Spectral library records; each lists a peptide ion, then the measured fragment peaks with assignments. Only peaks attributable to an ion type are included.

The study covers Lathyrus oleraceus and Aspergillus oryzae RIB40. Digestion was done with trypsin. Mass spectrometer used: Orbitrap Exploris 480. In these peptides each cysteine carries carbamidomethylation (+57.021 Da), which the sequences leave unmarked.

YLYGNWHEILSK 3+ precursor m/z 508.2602
* (136.076, 100) "imm Y"
* (249.160, 37) "a2"
* (234.145, 17) "y2"
* (623.816, 16) "y10++"
* (129.102, 14) "y1-H2O"
* (726.418, 12) "y6"
* (542.286, 9) "y9++"
* (147.113, 9) "y1"
* (277.156, 6) "b2"
* (1083.551, 6) "y9"
* (130.087, 5) "y1-NH3"
* (589.358, 5) "y5"
* (216.136, 4) "y2-H2O"
* (615.296, 3) "y10-NH3++"
* (159.092, 3) "imm W"
* (680.352, 3) "y11++"
* (912.508, 3) "y7"
* (201.123, 3) "LS internal"
* (347.229, 3) "y3"
* (221.091, 2) "YG internal"
Reliability: confident

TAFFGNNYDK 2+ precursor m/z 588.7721
* (120.081, 100) "imm F"
* (710.311, 64) "y6"
* (145.097, 64) "a2"
* (173.092, 56) "b2"
* (857.379, 50) "y7"
* (1004.446, 31) "y8"
* (320.162, 13) "b3"
* (129.103, 10) "y1-H2O"
* (130.086, 10) "y1-NH3"
* (136.076, 10) "imm Y"
* (147.114, 8) "y1"
* (262.141, 6) "y2"
* (425.200, 6) "y3"
Reliability: confident

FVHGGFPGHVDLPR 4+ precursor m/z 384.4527
* (120.081, 100) "imm F"
* (445.747, 30) "y8++"
* (599.353, 24) "y5"
* (500.284, 19) "y4"
* (368.709, 15) "y6++"
* (430.226, 14) "y12+++"
* (237.137, 12) "VH internal"
* (498.252, 12) "b5"
* (272.169, 11) "y2"
* (576.304, 11) "y11++"
* (292.140, 11) "PGH internal"
* (255.147, 9) "y2-NH3"
* (209.142, 8) "VH-CO internal"
* (195.089, 7) "HG internal"
* (297.499, 7) "y8+++"
* (397.217, 7) "y7++"
Reliability: confident

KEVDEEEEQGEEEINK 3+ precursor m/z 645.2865
* (818.392, 100) "y7"
* (859.369, 54) "b7"
* (261.156, 50) "y2"
* (730.330, 41) "b6"
* (129.102, 41) "y1-H2O"
* (632.326, 36) "y5"
* (988.414, 36) "b8"
* (929.426, 33) "y8-NH3"
* (357.214, 31) "b3"
* (601.286, 29) "b5"
* (241.081, 27) "EE-H2O internal"
* (259.092, 27) "EE internal"
* (946.453, 22) "y8"
* (761.377, 18) "y6"
* (503.283, 18) "y4"
* (374.239, 18) "y3"
* (240.099, 15) "EQ-H2O internal"
* (147.113, 15) "y1"
* (187.072, 13) "GE internal"
* (240.135, 12) "b2-H2O"
* (841.356, 12) "b7-H2O"
* (454.232, 11) "b4-H2O"
* (472.240, 10) "b4"
* (464.723, 10) "y8-H2O++"
* (970.402, 10) "b8-H2O"
* (130.087, 10) "y1-NH3"
* (159.077, 9) "GE-CO internal"
* (339.206, 8) "b3-H2O"
* (712.321, 8) "b6-H2O"
* (503.165, 8) "DEEE internal"
* (1075.483, 7) "y9"
* (370.126, 7) "EEE-H2O internal"
* (388.137, 7) "EEE internal"
* (217.081, 7) "DE-CO internal"
* (258.145, 7) "b2"
* (583.276, 7) "b5-H2O"
* (928.439, 7) "y8-H2O"
* (244.129, 7) "y2-NH3"
* (245.077, 6) "DE internal"
* (298.102, 6) "GEE-H2O internal"
* (614.317, 6) "y5-H2O"
* (1116.465, 6) "b9"
* (258.111, 6) "EQ internal"
* (316.115, 6) "GEE internal"
Reliability: confident

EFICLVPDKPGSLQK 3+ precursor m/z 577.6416
* (969.536, 100) "y9"
* (485.272, 83) "y9++"
* (274.122, 56) "IC internal"
* (629.363, 48) "y6"
* (249.123, 42) "a2"
* (129.103, 36) "y1-H2O"
* (246.127, 31) "IC-CO internal"
* (120.081, 26) "imm F"
* (671.366, 26) "y12++"
* (373.191, 22) "CLV internal"
* (534.806, 22) "y10++"
* (147.113, 21) "y1"
* (387.208, 18) "ICL internal"
* (757.460, 17) "y7"
* (277.119, 16) "b2"
* (133.043, 16) "imm C(cam)"
* (341.185, 13) "PDK internal"
* (213.088, 11) "PD internal"
* (872.484, 10) "y8"
* (727.911, 9) "y13++"
* (1068.596, 9) "y10"
* (130.086, 8) "y1-NH3"
* (532.220, 8) "b4-H2O"
* (259.109, 8) "b2-H2O"
Reliability: confident

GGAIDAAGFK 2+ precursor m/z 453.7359
* (608.305, 100) "y6"
* (721.390, 40) "y7"
* (186.088, 25) "b3"
* (493.277, 22) "y5"
* (157.134, 21) "AI-CO internal"
* (351.204, 14) "y3"
* (147.113, 12) "y1"
* (271.176, 12) "a4"
* (422.240, 11) "y4"
* (129.102, 10) "y1-H2O"
* (120.081, 9) "imm F"
* (294.181, 8) "y2"
* (130.086, 7) "y1-NH3"
* (315.130, 7) "DAAG internal"
* (201.124, 4) "ID-CO internal"
* (229.119, 4) "ID internal"
* (185.129, 4) "AI internal"
* (300.157, 4) "AID internal"
* (590.297, 3) "y6-H2O"
* (361.196, 3) "y7++"
* (299.173, 2) "b4"
* (129.066, 2) "GA internal"
* (258.108, 2) "DAA internal"
Reliability: confident